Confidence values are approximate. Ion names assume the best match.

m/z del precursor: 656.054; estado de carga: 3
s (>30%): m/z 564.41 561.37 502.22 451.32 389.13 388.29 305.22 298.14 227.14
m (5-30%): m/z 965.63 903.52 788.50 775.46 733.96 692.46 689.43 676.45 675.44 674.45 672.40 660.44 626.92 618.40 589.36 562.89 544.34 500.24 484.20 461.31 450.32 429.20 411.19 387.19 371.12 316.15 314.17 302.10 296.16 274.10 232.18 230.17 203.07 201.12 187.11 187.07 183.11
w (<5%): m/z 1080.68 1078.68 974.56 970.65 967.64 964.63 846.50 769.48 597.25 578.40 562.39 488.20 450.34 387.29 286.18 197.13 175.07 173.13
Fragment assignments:
| m/z | ion |
|---|---|
| 451.32 | y1 +K(tmtpro) |
| 564.41 | y2 +I |
| 692.46 | y3 +Q |
| 562.89 | y4 2+ +K(tmtpro) |
| 626.92 | y5 2+ +Q |
| 676.45 | y6 2+ +V |
| 733.96 | y7 2+ +D |
| 769.48 | y8 2+ +A |
| 227.14 | b2 +(ac)-AL |
| 314.17 | b3 +S |
| 429.20 | b4 +D |
| 500.24 | b5 +A |
| 674.45 | y3-H2O |
| 675.44 | y3-NH3 |
| 618.40 | y5-NH3 2+ |
| 296.16 | b3-H2O |
| 411.19 | b4-H2O |
| 597.25 | b6-H2O |
| 286.18 | a3 |
| 173.13 | int(LS-CO) |
| 175.07 | int(SD-CO) |
| 183.11 | int(LS-H2O) |
| 187.07 | int(DA) |
| 201.12 | int(LS) |
| 203.07 | int(SD) |
| 274.10 | int(SDA) |
| 298.14 | int(LSD-H2O) |
| 302.10 | int(DAD) |
| 316.15 | int(LSD) |
| 387.19 | int(LSDA) |
| 389.13 | int(SDAD) |
| 561.37 | int(QK(tmtpro)) |
| 660.44 | int(VQK(tmtpro)) |
| 689.43 | int(QK(tmtpro)Q) |
| 775.46 | int(DVQK(tmtpro)) |
| 788.50 | int(VQK(tmtpro)Q) |
| 305.22 | cleaved tag |
First choice: (ac)-ALSDADVQK(tmtpro)QIK(tmtpro)
Confidence in the match: secure
Modified residues: acetylation on the N-terminus, a TMTpro tag on K9 and a TMTpro tag on K12; Calculated monoisotopic mass: 1965.1392 Da; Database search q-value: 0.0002; Protein match: V-type proton ATPase subunit E 1 (Atp6v1e1, P50518); Residues: 2-13; Observed mass: 1965.140 Da; Order not shown by the fragments: A1-L2

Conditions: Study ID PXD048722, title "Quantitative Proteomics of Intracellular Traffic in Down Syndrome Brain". The sample originates from Mus musculus. Conditions of this sample: strain: Ts65Dn x B6C3F1 offspring; material: cerebral cortex synaptic fraction; extract: Triton-insoluble synaptic fraction. Protease for the digest: trypsin. The experiment used Orbitrap Fusion as its mass spectrometer.